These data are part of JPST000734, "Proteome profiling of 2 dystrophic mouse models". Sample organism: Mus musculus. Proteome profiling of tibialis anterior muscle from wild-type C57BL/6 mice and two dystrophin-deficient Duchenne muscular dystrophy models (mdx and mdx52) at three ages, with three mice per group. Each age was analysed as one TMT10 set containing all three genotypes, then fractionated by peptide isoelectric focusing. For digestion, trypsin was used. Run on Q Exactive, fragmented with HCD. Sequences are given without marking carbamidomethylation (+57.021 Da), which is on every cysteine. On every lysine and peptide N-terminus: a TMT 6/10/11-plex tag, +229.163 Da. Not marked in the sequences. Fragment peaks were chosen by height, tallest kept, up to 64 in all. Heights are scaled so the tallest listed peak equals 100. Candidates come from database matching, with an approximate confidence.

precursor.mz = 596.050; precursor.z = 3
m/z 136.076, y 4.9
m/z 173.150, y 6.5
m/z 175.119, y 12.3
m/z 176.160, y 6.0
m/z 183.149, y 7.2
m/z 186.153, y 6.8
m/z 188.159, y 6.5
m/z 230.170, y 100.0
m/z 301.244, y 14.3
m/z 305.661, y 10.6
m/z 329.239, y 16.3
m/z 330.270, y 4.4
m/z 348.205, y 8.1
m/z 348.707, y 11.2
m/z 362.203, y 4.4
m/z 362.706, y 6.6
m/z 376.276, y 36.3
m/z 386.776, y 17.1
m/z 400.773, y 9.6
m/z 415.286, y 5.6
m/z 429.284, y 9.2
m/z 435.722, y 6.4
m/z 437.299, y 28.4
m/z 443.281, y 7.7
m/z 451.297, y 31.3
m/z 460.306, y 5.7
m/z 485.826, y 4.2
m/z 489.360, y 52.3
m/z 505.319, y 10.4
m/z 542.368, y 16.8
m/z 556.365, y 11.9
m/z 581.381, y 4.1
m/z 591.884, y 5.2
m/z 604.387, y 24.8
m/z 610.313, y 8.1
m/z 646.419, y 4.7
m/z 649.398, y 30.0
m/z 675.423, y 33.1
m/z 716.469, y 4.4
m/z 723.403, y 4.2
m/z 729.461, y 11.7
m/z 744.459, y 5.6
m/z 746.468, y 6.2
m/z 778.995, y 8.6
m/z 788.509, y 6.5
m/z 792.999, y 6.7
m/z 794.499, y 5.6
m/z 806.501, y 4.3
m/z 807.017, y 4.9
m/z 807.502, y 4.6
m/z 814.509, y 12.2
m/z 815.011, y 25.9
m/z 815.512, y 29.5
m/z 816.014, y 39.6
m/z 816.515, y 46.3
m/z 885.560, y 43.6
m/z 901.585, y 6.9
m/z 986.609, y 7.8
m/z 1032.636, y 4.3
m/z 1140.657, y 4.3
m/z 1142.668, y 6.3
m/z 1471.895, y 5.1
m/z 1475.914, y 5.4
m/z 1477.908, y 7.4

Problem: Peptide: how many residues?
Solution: The peptide is 10 residues long.

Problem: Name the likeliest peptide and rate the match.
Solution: VNKTPIADLK
ID confidence: very high

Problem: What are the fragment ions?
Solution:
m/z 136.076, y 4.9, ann ?
m/z 173.150, y 6.5, ann ?
m/z 175.119, y 12.3, ann ?
m/z 176.160, y 6.0, ann ?
m/z 183.149, y 7.2, ann ?
m/z 186.153, y 6.8, ann ?
m/z 188.159, y 6.5, ann ?
m/z 230.170, y 100.0, ann cleaved tag
m/z 301.244, y 14.3, ann a1
m/z 305.661, y 10.6, ann ?
m/z 329.239, y 16.3, ann b1
m/z 330.270, y 4.4, ann ?
m/z 348.205, y 8.1, ann ?
m/z 348.707, y 11.2, ann ?
m/z 362.203, y 4.4, ann ?
m/z 362.706, y 6.6, ann ?
m/z 376.276, y 36.3, ann y1
m/z 386.776, y 17.1, ann ?
m/z 400.773, y 9.6, ann b3++
m/z 415.286, y 5.6, ann a2
m/z 429.284, y 9.2, ann ?
m/z 435.722, y 6.4, ann ?
m/z 437.299, y 28.4, ann ?
m/z 443.281, y 7.7, ann b2
m/z 451.297, y 31.3, ann b4++
m/z 460.306, y 5.7, ann ?
m/z 485.826, y 4.2, ann ?
m/z 489.360, y 52.3, ann y2
m/z 505.319, y 10.4, ann ?
m/z 542.368, y 16.8, ann ?
m/z 556.365, y 11.9, ann b6++
m/z 581.381, y 4.1, ann ?
m/z 591.884, y 5.2, ann b7++
m/z 604.387, y 24.8, ann y3
m/z 610.313, y 8.1, ann ?
m/z 646.419, y 4.7, ann ?
m/z 649.398, y 30.0, ann b8++
m/z 675.423, y 33.1, ann y4
m/z 716.469, y 4.4, ann ?
m/z 723.403, y 4.2, ann ?
m/z 729.461, y 11.7, ann y9++
m/z 744.459, y 5.6, ann ?
m/z 746.468, y 6.2, ann ?
m/z 778.995, y 8.6, ann ?
m/z 788.509, y 6.5, ann y5
m/z 792.999, y 6.7, ann ?
m/z 794.499, y 5.6, ann ?
m/z 806.501, y 4.3, ann ?
m/z 807.017, y 4.9, ann ?
m/z 807.502, y 4.6, ann ?
m/z 814.509, y 12.2, ann ?
m/z 815.011, y 25.9, ann ?
m/z 815.512, y 29.5, ann ?
m/z 816.014, y 39.6, ann ?
m/z 816.515, y 46.3, ann ?
m/z 885.560, y 43.6, ann y6
m/z 901.585, y 6.9, ann b4
m/z 986.609, y 7.8, ann y7
m/z 1032.636, y 4.3, ann ?
m/z 1140.657, y 4.3, ann ?
m/z 1142.668, y 6.3, ann ?
m/z 1471.895, y 5.1, ann ?
m/z 1475.914, y 5.4, ann ?
m/z 1477.908, y 7.4, ann ?

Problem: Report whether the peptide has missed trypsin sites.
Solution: The sequence shows 1: after K3.

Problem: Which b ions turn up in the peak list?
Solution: b1, b2, b3, b4, b6, b7 and b8.

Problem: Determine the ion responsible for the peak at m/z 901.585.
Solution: The signal at m/z 901.585 is annotated b4: the first 4 residues (VNKT), charge 1+.

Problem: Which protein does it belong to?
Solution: Titin (Ttn, A2ASS6), residues 19541 to 19550.